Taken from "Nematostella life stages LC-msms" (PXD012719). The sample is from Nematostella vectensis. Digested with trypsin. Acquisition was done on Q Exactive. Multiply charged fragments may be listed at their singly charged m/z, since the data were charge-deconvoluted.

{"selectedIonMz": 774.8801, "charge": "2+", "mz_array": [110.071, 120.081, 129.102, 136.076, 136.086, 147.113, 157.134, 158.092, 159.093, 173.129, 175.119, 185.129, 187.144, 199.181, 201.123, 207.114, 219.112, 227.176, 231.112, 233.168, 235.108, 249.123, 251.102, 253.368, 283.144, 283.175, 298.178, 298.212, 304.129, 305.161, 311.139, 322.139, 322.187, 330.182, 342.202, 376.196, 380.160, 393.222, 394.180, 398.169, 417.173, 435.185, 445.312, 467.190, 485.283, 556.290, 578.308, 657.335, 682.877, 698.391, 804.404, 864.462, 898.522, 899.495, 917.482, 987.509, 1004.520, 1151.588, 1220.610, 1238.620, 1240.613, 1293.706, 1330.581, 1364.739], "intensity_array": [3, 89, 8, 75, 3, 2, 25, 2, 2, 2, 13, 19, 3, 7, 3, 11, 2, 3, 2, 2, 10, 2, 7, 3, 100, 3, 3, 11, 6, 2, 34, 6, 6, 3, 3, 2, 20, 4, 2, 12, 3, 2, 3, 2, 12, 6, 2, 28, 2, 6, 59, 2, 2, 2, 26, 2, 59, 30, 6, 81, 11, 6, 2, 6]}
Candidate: FYSFSLFTYAFR - confident
PTMs: none
Calculated mass: 1547.7449 Da
Precursor mass error: +0.5 ppm
Intensity explained: 81%
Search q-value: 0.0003
Protein match: Uncharacterized protein (NEMVEDRAFT_v1g236715, A7RX67)
Position in protein: 310-321
Measured neutral mass: 1547.746 Da
Residues whose order the peaks leave open: F1-Y2
Matched peaks: imm(F) (120.081); imm(Y) (136.076); y1-NH3 (158.092); internal SL-CO (173.129); y1 (175.119); internal SL (201.123); internal SF-CO (207.114); internal AF (219.112); internal FT-H2O (231.112); internal SF (235.108); internal FT (249.123); internal YS (251.102); a2 (283.144); internal SFS-H2O (304.129); y2-NH3 (305.161); b2 (311.139); internal SFS (322.139); y2 (322.187); y3-NH3 (376.196); b3-H2O (380.160); y3 (393.222); b3 (398.169); y4 (556.290); y5 (657.335); y6 (804.404); y7 (917.482); y8 (1004.520); y9 (1151.588); y10-H2O (1220.610); y10 (1238.620)